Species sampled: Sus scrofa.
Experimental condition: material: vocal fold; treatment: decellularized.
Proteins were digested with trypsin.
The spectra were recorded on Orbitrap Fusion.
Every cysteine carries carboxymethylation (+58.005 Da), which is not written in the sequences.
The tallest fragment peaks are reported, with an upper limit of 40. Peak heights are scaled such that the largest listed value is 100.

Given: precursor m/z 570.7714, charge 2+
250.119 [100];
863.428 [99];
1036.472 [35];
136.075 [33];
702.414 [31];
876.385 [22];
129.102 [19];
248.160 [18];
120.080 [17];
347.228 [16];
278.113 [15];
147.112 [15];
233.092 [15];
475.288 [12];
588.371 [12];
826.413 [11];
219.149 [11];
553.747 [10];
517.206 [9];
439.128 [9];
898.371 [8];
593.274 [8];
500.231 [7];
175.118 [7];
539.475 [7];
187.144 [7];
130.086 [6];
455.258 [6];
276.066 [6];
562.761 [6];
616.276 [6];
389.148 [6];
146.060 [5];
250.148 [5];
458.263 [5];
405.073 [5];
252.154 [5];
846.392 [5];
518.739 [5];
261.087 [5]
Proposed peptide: NYCNIQVTK
Match confidence: 99%
Formula: C48H77N13O17S
Precursor mass error: +0.1 ppm
Share of listed intensity explained: 67%
Bond coverage: 7 of 8
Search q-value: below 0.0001
Protein: Coatomer subunit delta (ARCN1, A0A287AL76)
Protein positions: 586-594
Organism: Sus scrofa
Observed mass: 1139.528 Da
Identified fragments:
- 129.102: y1-H2O
- 130.086: y1-NH3
- 136.075: immonium Y
- 147.112: y1
- 248.160: y2
- 250.119: a2
- 261.087: b2-NH3
- 276.066: int CN
- 278.113: b2
- 347.228: y3
- 389.148: int CNI
- 439.128: b3
- 455.258: int NIQV
- 458.263: y4-NH3
- 475.288: y4
- 517.206: int CNIQ
- 588.371: y5
- 702.414: y6
- 863.428: y7